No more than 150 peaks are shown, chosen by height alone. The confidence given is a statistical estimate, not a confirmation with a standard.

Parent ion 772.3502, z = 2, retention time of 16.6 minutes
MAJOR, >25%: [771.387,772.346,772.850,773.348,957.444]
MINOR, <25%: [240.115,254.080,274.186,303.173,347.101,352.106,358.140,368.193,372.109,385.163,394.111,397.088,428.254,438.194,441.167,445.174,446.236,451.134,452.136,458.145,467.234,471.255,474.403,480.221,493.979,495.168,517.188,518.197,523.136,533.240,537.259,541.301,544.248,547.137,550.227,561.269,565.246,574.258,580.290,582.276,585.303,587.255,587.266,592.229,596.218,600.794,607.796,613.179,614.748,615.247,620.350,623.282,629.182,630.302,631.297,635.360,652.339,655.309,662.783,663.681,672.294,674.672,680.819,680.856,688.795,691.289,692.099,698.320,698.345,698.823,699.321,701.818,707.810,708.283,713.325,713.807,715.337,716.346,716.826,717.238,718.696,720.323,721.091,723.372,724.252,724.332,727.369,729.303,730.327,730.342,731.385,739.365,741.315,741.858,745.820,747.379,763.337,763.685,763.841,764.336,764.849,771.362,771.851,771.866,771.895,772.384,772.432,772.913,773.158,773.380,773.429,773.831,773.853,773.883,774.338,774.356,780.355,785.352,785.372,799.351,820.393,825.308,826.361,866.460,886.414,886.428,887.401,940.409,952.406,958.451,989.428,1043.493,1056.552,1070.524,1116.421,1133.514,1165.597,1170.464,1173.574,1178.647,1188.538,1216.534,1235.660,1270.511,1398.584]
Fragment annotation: 274.19 = y2, 446.24 = y4, 561.27 = y5, 587.26 = b5, 698.32 = y6, 715.34 = y13(2+), 763.34 = parent-H2O(2+), 763.84 = parent-H2O(2+) 13C, 764.34 = parent-H2O(2+) 13C2, 772.35 = parent(2+), 772.85 = parent(2+) 13C, 773.35 = parent(2+) 13C2, 785.35 = y7, 886.41 = y8, 940.41 = y9-NH3, 957.44 = y9, 958.45 = y9 13C, 1070.52 = y10, 1270.51 = b12
Leading candidate: NANC(+71.04)LATSHDGDVR (prob. 0.99)
Mods: propionamide on C4
Formula: C60H98N22O24S
Error: +0.9 ppm
Intensity explained: 30%
Bonds covered: 9 of 13
Protein match: GATOR2 complex protein WDR59 (WDR59, Q6PJI9)
Position in protein: 160-173
Protein's organism: Homo sapiens
Order taken from the database: A2-C4, G11-D12, V13-R14

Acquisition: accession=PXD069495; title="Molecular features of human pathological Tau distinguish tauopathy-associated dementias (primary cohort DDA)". The biological source of the sample is Homo sapiens. Experimental condition: material: cerebral cortex; clinical group: chronic traumatic encephalopathy; extract: sarkosyl-insoluble fraction. Protein digestion was performed with trypsin. Spectra were acquired on timsTOF Pro.